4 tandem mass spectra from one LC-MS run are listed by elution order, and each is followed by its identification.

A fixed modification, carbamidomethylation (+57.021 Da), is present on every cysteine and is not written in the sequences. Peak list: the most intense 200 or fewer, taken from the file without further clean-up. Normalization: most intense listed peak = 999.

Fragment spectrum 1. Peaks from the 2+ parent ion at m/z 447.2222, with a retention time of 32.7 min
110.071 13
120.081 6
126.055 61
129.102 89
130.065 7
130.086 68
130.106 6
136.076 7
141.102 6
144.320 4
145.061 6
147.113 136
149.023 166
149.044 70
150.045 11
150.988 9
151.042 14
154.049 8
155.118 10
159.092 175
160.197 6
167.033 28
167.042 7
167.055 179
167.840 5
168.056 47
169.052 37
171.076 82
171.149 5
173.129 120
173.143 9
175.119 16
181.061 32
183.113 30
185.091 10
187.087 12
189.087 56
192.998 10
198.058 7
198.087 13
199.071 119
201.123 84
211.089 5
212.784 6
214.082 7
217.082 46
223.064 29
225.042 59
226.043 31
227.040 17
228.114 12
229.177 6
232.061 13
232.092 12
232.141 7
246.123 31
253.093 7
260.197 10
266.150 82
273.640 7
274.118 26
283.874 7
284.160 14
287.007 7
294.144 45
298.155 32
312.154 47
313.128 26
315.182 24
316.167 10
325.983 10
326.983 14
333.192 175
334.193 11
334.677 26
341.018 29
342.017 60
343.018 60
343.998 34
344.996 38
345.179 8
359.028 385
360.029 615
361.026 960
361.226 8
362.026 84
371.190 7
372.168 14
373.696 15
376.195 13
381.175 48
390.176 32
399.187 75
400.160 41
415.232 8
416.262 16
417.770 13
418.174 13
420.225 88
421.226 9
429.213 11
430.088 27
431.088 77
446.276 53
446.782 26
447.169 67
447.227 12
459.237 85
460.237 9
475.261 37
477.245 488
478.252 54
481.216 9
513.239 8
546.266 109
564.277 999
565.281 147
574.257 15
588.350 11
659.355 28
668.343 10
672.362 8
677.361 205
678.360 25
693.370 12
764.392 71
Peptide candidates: {"ESLSGSWK": "firm"}
What each peak is:
564.28 → y5
477.25 → y4
677.36 → y6
159.09 → imm(W)
333.19 → y2
565.28 → y5 M+1
147.11 → y1
173.13 → internal-SL-CO
199.07 → b2-H2O
546.27 → y5-H2O
129.10 → y1-H2O
420.23 → y3
459.24 → y4-H2O
201.12 → internal-SL
399.19 → b4-H2O
764.39 → y7
130.09 → y1-NH3
189.09 → a2
478.25 → y4 M+1
312.15 → b3-H2O
217.08 → b2
246.12 → internal-SW-CO
183.11 → internal-SL-H2O
659.36 → y6-H2O
274.12 → internal-SW
678.36 → y6 M+1
315.18 → y2-H2O
373.70 → y7-H2O(2+)
418.17 → internal-SGSW
232.09 → internal-SGS
334.19 → y2 M+1
316.17 → y2-NH3
421.23 → y3 M+1
460.24 → y4-H2O M+1
345.18 → internal-SLSG
214.08 → internal-SGS-H2O
273.64 → y5-H2O(2+)
145.06 → internal-SG
130.11 → y1-H2O M+1

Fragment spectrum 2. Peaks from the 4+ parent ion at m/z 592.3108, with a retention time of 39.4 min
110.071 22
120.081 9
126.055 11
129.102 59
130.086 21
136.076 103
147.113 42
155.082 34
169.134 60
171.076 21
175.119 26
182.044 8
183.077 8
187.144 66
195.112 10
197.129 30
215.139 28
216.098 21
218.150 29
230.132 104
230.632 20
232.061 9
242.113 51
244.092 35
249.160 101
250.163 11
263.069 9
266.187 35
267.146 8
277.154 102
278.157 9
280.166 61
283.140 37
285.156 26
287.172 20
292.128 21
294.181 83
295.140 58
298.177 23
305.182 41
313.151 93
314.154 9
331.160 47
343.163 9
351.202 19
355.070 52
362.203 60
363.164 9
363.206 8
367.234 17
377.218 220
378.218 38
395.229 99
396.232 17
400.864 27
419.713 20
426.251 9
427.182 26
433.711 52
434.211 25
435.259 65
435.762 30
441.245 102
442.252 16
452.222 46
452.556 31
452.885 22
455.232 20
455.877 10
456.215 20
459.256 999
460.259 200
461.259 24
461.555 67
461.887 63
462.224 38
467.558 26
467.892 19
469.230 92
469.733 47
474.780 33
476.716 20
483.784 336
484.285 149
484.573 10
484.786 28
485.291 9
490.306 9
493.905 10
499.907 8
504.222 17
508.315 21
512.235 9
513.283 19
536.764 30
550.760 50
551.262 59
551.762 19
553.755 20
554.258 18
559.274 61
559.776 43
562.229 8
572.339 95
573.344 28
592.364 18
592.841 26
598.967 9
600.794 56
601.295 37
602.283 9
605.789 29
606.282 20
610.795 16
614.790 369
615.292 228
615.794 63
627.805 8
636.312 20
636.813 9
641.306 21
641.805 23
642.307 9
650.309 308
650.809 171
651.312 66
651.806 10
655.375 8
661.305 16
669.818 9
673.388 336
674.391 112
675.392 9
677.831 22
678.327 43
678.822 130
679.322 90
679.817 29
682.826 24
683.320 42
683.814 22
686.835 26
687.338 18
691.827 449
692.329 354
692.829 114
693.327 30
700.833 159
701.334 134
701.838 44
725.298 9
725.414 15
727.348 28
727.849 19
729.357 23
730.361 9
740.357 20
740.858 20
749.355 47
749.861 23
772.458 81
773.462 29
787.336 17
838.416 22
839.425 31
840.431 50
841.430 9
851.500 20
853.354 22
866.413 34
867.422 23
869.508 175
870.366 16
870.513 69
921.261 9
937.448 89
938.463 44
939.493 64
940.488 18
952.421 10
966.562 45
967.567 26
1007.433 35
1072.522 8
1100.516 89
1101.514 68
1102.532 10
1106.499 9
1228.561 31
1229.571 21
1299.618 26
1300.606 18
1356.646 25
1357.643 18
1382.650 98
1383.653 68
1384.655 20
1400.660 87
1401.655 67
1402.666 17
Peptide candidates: {"YLVHTDHAYQATPPVTIPGSAK": "firm"}
What each peak is:
459.26 → y5
691.83 → b12-H2O(2+)
614.79 → b10(2+)
692.33 → b12-H2O(2+) M+1
673.39 → y7
483.78 → y10(2+)
650.31 → b11(2+)
615.29 → b10(2+) M+1
460.26 → y5 M+1
869.51 → y9
650.81 → b11(2+) M+1
700.83 → b12(2+)
484.29 → y10(2+) M+1
701.33 → b12(2+) M+1
692.83 → b12-H2O(2+) M+2
674.39 → y7 M+1
230.13 → y5(2+)
136.08 → imm(Y)
441.25 → y5-H2O
277.15 → b2
249.16 → a2
395.23 → internal-TPPV
1382.65 → b12-H2O
572.34 → y6
313.15 → internal-PGSA
469.23 → b8(2+)
1100.52 → b9
937.45 → b8
1400.66 → b12
294.18 → internal-PPV
772.46 → y8
870.51 → y9 M+1
1383.65 → b12-H2O M+1
1101.51 → b9 M+1
1401.66 → b12 M+1
651.31 → b11(2+) M+2
187.14 → internal-TI-CO
435.26 → y9(2+)
615.79 → b10(2+) M+2
280.17 → internal-PVT-H2O
362.20 → y4
169.13 → internal-PV-CO
129.10 → y1-H2O
551.26 → b9(2+) M+1
433.71 → b7(2+)
242.11 → internal-PGS
550.76 → b9(2+)
749.36 → b13(2+)
469.73 → b8(2+) M+1
966.56 → y10
701.84 → b12(2+) M+2
147.11 → y1
305.18 → y3
866.41 → b7
155.08 → internal-PG
474.78 → y10-H2O(2+)
197.13 → internal-PV
693.33 → b12-H2O(2+) M+3
435.76 → y9(2+) M+1
605.79 → b10-H2O(2+)
218.15 → y2
773.46 → y8 M+1
484.79 → y10(2+) M+2
573.34 → y6 M+1
215.14 → internal-TI
1299.62 → b11
467.56 → b12(3+)
967.57 → y10 M+1
434.21 → b7(2+) M+1
461.26 → y5 M+2
867.42 → b7 M+1
749.86 → b13(2+) M+1
729.36 → b6
641.81 → b11-H2O(2+) M+1
298.18 → internal-PVT
110.07 → imm(H)
838.42 → b15-H2O(2+)
216.10 → internal-GSA
292.13 → internal-YQ
641.31 → b11-H2O(2+)
130.09 → y1-NH3
508.32 → internal-PPVTI
1384.66 → b12-H2O M+2
230.63 → y5(2+) M+1
740.86 → b13-H2O(2+) M+1
287.17 → y3-H2O
740.36 → b13-H2O(2+)
606.28 → b10-NH3(2+)
851.50 → y9-H2O
467.89 → b12(3+) M+1
513.28 → b4
551.76 → b9(2+) M+2
396.23 → internal-TPPV M+1
1402.67 → b12 M+2
442.25 → y5-H2O M+1
250.16 → a2 M+1
195.11 → internal-PP
314.15 → internal-PGSA M+1
485.29 → y10(2+) M+3
598.97 → b16(3+)
278.16 → b2 M+1
730.36 → b6 M+1
675.39 → y7 M+2
363.16 → internal-AYQ
426.25 → y9-H2O(2+)
642.31 → b11-H2O(2+) M+2
363.21 → y4 M+1
655.38 → y7-H2O
499.91 → b13(3+)
1072.52 → a9

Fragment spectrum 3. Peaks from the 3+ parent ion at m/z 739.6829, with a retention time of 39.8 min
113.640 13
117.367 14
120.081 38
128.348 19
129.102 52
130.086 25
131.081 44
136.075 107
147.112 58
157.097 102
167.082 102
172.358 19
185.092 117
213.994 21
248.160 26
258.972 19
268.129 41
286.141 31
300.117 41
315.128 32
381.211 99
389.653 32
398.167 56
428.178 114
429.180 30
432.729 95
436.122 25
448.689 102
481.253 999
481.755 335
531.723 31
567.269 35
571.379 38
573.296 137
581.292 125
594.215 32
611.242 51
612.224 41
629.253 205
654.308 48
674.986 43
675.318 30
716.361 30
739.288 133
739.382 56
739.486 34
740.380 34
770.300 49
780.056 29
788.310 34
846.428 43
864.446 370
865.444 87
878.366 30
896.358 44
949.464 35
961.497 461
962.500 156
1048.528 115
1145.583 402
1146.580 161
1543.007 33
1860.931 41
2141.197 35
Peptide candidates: {"SAPSDQSNPSTPSPPLSADSFK": "good"}
What each peak is:
481.25 → y9(2+)
961.50 → y9
1145.58 → y11
864.45 → y8
481.76 → y9(2+) M+1
629.25 → internal-PSDQSN
1146.58 → y11 M+1
962.50 → y9 M+1
573.30 → y11(2+)
581.29 → internal-PPLSAD
185.09 → internal-PS
1048.53 → y10
428.18 → internal-PSDQ
157.10 → internal-PS-CO
167.08 → internal-PS-H2O
381.21 → y3
432.73 → y8(2+)
865.44 → y8 M+1
147.11 → y1
129.10 → y1-H2O
770.30 → b8-NH3
654.31 → y6
131.08 → a2
846.43 → y8-H2O
300.12 → internal-PSD
268.13 → internal-PST-H2O
120.08 → imm(F)
286.14 → internal-PST
429.18 → internal-PSDQ M+1
130.09 → y1-NH3

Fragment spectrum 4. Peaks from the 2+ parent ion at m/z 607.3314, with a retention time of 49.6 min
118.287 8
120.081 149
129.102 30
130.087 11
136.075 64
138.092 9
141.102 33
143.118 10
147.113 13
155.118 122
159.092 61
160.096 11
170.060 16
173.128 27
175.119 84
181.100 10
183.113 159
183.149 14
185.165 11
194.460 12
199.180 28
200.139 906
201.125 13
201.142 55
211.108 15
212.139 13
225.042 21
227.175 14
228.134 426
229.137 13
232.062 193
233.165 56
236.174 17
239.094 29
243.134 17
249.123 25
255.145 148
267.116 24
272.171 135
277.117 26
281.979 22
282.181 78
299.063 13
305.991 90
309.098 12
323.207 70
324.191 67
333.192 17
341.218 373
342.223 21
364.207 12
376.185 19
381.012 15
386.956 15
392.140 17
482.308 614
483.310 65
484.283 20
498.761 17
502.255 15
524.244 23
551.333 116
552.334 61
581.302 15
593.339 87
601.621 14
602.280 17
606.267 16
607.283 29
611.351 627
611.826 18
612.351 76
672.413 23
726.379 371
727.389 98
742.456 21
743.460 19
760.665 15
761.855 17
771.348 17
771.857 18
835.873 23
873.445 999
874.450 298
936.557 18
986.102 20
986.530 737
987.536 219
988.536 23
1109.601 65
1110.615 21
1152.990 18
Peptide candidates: {"NLLFDEPIPR": "firm"}
What each peak is:
873.45 → y7
200.14 → a2
986.53 → y8
611.35 → y5
482.31 → y4
228.13 → b2
341.22 → b3
726.38 → y6
874.45 → y7 M+1
987.54 → y8 M+1
120.08 → imm(F)
255.15 → y2-NH3
272.17 → y2
593.34 → y5-H2O
175.12 → y1
612.35 → y5 M+1
323.21 → b3-H2O
324.19 → b3-NH3
483.31 → y4 M+1
201.14 → a2 M+1
199.18 → internal-LL-CO
988.54 → y8 M+2
342.22 → b3 M+1
376.19 → internal-LFD
211.11 → b2-NH3
227.18 → internal-LL
229.14 → b2 M+1

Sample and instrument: The sample originates from Homo sapiens. Fragmented by HCD.